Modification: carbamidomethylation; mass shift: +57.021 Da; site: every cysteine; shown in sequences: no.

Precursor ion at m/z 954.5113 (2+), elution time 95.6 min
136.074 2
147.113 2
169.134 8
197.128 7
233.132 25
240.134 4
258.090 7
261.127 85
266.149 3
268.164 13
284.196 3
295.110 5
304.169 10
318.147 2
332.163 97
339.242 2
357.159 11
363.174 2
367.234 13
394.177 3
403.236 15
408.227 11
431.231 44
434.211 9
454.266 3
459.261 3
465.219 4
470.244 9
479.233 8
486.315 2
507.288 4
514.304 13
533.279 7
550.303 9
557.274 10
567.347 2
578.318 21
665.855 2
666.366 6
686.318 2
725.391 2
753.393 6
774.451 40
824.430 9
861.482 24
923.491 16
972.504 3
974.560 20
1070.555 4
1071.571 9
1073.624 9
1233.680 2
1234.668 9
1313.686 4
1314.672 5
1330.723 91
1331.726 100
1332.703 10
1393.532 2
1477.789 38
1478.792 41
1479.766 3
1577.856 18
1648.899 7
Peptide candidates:
1. M[+15.9949]LAVFPCVLSPVAVFNK | 99%
Calculated monoisotopic mass: 1907.0049 Da; Protein match: Eukaryotic translation initiation factor 5B (SMACR_01718, A0A8S9A5E6); Position in protein: 961-977; Observed mass: 1907.008 Da; Order not fixed by the main ion series: M1-L2, P11-A13, F15-N16
Peak annotations: y1 = 147.113; y3 = 408.227; y4 = 507.288; y7 = 774.451; y8 = 861.482; y9 = 974.560; y10 = 1073.624; y11 = 1233.680; y12 = 1330.723; y12²⁺ = 665.855; y13 = 1477.789; b2 = 261.127; b3 = 332.163; b4 = 431.231; y12-NH3 = 1313.686; b2-CH4SO = 197.128; b3-CH4SO = 268.164; b4-CH4SO = 367.234; b5-CH4SO = 514.304; a2 = 233.132; a3 = 304.169; a4 = 403.236; int PC = 258.090; int LAV = 284.196; int PCV = 357.159; int PCVL = 470.244; int PCVLS = 557.274; y12 M+1 = 1331.726; y13 M+1 = 1478.792

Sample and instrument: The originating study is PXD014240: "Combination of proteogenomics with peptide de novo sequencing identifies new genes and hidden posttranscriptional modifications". Source species: Sordaria macrospora. Sample details: strain: R19027 (wild type); genotype: wild type; genome: PRJNA391581; material: mycelium; time: 7 days; medium: BMM liquid medium; method: trypsin digestion, pH 8. The sample was digested using trypsin.